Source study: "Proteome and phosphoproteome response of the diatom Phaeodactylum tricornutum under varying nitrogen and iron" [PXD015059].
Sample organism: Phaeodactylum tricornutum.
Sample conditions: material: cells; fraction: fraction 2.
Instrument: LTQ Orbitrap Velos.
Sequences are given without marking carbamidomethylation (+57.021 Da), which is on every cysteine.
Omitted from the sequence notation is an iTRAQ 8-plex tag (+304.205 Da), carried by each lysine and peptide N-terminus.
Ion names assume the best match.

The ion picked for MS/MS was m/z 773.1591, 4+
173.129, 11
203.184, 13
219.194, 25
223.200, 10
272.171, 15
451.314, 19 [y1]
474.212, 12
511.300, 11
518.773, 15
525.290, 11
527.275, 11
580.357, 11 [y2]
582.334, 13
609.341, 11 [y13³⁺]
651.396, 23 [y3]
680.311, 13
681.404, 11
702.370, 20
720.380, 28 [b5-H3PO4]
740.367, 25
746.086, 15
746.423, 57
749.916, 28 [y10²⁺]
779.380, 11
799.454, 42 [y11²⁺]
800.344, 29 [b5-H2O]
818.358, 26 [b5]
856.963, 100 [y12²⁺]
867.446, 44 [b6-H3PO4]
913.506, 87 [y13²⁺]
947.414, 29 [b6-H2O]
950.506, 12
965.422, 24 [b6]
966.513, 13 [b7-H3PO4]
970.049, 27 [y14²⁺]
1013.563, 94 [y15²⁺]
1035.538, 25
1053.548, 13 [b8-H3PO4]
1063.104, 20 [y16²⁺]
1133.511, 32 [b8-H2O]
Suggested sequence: TAS(+79.97)SSFVSLLDVNERPHTLAEK 0.45; or T(+79.97)ASSSFVSLLDVNERPHTLAEK 0.40; or TASS(+79.97)SFVSLLDVNERPHTLAEK 0.10
Localization is not certain.
Precursor neutral mass: 3088.607 Da